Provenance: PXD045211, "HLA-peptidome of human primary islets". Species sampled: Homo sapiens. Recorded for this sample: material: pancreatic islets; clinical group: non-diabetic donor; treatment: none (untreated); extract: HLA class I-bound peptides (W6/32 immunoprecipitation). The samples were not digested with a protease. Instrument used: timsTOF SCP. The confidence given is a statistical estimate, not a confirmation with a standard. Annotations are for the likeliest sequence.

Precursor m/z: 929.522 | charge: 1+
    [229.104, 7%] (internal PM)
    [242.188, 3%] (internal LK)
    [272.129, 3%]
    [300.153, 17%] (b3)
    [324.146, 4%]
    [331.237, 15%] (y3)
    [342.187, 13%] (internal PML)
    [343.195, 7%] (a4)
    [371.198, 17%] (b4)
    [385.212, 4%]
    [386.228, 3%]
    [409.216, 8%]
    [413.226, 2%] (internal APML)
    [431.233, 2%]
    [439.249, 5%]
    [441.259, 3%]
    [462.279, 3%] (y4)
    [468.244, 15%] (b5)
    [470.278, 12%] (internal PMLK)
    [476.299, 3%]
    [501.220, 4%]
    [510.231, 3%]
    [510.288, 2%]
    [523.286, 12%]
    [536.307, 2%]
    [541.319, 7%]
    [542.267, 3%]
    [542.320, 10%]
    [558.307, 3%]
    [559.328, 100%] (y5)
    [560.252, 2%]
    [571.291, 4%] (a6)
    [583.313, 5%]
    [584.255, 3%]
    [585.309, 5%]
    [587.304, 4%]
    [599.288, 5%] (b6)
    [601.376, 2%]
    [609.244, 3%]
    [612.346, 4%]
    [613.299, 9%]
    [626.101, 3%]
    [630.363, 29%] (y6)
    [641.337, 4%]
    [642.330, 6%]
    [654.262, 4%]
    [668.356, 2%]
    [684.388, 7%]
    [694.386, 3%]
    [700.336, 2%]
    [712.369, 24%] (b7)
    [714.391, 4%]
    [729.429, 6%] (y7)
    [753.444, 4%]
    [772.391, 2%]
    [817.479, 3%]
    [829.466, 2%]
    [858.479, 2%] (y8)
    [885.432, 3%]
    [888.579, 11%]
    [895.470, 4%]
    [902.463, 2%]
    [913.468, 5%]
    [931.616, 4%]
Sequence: AEVAPMLKA (confidence 99%)
PTMs: none; Monoisotopic mass: 928.5052 Da; Intensity explained: 59%; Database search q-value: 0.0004